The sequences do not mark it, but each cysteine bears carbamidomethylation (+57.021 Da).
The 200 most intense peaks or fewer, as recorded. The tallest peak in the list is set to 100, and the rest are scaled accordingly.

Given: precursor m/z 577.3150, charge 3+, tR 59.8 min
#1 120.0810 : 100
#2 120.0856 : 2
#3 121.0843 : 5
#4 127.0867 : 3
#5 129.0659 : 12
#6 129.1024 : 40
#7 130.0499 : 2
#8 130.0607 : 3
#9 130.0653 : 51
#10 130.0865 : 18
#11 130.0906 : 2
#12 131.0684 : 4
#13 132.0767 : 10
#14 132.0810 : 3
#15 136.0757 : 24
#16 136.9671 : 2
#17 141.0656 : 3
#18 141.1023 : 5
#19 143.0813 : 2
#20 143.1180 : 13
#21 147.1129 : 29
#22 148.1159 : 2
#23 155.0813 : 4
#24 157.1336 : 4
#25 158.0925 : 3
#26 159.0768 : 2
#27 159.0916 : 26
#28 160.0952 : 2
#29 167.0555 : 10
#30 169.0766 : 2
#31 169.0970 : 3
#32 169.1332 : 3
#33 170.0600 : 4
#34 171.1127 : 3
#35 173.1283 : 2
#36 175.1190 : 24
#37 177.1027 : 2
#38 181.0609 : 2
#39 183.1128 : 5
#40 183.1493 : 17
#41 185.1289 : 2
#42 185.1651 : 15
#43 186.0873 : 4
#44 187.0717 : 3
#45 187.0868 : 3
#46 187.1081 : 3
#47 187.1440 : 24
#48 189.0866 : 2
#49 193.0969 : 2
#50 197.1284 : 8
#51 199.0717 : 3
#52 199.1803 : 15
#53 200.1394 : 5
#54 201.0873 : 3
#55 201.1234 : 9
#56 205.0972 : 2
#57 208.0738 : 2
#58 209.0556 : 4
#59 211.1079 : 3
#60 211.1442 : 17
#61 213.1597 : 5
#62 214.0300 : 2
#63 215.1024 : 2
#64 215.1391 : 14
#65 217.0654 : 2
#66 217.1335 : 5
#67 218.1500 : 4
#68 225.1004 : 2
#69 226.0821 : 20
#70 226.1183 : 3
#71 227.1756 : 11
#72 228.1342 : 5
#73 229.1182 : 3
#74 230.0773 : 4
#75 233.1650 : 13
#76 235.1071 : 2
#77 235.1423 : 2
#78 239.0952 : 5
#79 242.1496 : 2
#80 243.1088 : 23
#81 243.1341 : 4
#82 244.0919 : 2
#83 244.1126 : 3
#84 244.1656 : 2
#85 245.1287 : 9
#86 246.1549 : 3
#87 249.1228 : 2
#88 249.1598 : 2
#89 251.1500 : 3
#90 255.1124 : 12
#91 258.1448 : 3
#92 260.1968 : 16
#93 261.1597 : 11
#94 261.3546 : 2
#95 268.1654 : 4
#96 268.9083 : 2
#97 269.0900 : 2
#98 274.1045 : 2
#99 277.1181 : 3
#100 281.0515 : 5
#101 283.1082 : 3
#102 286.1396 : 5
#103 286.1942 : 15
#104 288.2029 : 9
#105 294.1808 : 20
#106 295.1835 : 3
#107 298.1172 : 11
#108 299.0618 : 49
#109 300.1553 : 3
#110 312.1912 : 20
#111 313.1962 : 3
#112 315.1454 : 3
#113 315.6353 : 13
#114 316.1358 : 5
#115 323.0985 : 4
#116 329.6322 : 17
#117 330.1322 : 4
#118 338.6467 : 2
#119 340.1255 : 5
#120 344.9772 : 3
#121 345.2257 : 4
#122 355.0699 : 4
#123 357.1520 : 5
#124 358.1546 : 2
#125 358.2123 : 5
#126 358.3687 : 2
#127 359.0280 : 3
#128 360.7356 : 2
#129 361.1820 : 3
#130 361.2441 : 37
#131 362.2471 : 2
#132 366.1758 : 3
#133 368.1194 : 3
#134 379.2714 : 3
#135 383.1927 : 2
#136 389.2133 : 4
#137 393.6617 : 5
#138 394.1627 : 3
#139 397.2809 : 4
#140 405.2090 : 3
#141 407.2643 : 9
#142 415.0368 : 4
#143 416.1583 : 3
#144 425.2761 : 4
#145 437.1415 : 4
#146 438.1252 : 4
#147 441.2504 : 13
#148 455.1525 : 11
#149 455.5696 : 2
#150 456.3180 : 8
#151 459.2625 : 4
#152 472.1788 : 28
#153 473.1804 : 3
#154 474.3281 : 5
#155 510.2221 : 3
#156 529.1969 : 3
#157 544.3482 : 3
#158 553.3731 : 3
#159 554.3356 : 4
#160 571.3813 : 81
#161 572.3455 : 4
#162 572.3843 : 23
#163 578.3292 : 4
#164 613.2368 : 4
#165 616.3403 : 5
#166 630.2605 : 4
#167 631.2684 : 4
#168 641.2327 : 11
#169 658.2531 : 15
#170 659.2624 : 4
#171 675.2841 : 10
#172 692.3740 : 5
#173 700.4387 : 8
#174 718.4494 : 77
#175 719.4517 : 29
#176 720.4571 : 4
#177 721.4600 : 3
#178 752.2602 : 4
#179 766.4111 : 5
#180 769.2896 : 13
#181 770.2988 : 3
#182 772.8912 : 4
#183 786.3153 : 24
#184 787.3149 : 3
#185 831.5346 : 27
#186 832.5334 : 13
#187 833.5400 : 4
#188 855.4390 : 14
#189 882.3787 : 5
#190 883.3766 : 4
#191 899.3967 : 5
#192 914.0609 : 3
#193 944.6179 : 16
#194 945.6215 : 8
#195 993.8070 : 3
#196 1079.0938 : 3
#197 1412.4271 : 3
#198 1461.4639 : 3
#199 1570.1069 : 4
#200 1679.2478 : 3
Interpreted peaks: 120.0810 = imm(F); 121.0843 = imm(F)+i; 129.1024 = y1-18; 130.0865 = y1-17; 147.1129 = y1; 148.1159 = y1+i; 159.0916 = imm(W); 160.0952 = imm(W)+i; 183.1493 = PI-28 internal; 187.1440 = IT-28 internal; 197.1284 = IT-18 internal; 199.1803 = LI-28 internal; 211.1442 = PI internal; 215.1391 = IT internal; 217.1335 = FP-28 internal; 225.1004 = b2-18; 226.0821 = b2-17; 227.1756 = LI internal; 230.0773 = ND internal; 233.1650 = IF-28 internal; 242.1496 = QL internal; 243.1088 = b2; 244.1126 = b2+i; 245.1287 = FP internal; 260.1968 = y2; 261.1597 = IF internal; 286.1942 = y5(2+); 294.1808 = PIT-18 internal; 295.1835 = PIT-18 internal+i; 312.1912 = PIT internal; 313.1962 = PIT internal+i; 315.1454 = WQ internal; 340.1255 = b3-17; 357.1520 = b3; 358.1546 = b3+i; 358.2123 = IFP internal; 361.2441 = y3; 362.2471 = y3+i; 407.2643 = y7-18(2+); 416.1583 = NDW internal; 425.2761 = PITL internal; 455.1525 = b4-17; 456.3180 = y4-18; 459.2625 = FPIT internal; 472.1788 = b4; 473.1804 = b4+i; 474.3281 = y4; 553.3731 = y5-18; 571.3813 = y5; 572.3843 = y5+i; 630.2605 = a5; 641.2327 = b5-17; 658.2531 = b5; 659.2624 = b5+i; 700.4387 = y6-18; 718.4494 = y6; 719.4517 = y6+i; 720.4571 = y6+2i; 721.4600 = y6+3i; 769.2896 = b6-17; 770.2988 = b6-17+i; 786.3153 = b6; 787.3149 = b6+i; 831.5346 = y7; 832.5334 = y7+i; 833.5400 = y7+2i; 882.3787 = b7-17; 883.3766 = b7-17+i; 899.3967 = b7; 944.6179 = y8; 945.6215 = y8+i
First choice: NQNDWQLIFPITLK (firm)
Mods: none | Intensity explained: 60% | Bonds covered: 12 of 13 | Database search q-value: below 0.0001 | From protein: Vitamin B12-dependent ribonucleotide reductase (VSAL_I1270, B6EK07) | Position in protein: 225-238 | Species: Aliivibrio salmonicida | Observed mass: 1728.923 Da

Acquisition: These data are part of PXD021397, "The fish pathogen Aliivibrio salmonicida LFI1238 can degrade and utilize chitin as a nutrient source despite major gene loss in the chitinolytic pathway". Organism of origin: Aliivibrio salmonicida LFI1238. Conditions of this sample: strain: LFI1238; medium: minimal medium with 1% beta-chitin as sole carbon source; time: mid-exponential phase. Proteolysis: trypsin. The peptide ions were fragmented by HCD; the mass spectrometer was Q Exactive.